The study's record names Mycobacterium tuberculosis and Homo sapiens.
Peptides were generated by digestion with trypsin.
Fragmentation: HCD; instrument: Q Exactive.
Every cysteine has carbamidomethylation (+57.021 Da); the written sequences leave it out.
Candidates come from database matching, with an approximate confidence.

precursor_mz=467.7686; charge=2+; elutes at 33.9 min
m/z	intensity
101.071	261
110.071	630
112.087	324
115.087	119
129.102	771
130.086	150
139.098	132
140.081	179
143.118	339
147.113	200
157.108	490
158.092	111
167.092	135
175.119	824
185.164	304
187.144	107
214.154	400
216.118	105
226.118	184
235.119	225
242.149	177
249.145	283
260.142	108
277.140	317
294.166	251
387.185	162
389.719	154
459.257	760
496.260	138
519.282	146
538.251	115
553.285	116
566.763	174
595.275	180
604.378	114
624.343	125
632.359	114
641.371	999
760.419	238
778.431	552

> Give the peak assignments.
641.371 is y5+; 175.119 is y1+; 459.257 is precursor-NH3++; 110.071 is H immonium; 778.431 is y6+; 157.108 is y1-H2O+; 214.154 is int. QL-CO; 112.087 is R-NH3 immonium; 277.140 is b2-NH3+; 101.071 is Q immonium; 294.166 is b2+; 760.419 is b6+; 235.119 is int. HP; 226.118 is int. PQ; 242.149 is int. QL; 389.719 is y6++; 519.282 is b4+; 624.343 is y5-NH3+; 632.359 is b5+; 158.092 is y1-NH3+; 260.142 is b4++

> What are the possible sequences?
RHPQLQR
Estimated probability: 0.99

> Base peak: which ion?
Ion: y5+. m/z: 641.371. Corresponds to the last 5 residues (PQLQR), charge 1+.

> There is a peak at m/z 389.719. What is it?
The annotation at m/z 389.719 is y6++, which stands for the last 6 residues (HPQLQR), charge 2+.

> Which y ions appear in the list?
y1, y5 and y6.

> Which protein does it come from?
Neutrophil collagenase (MMP8, P22894, Homo sapiens), residues 306 to 312.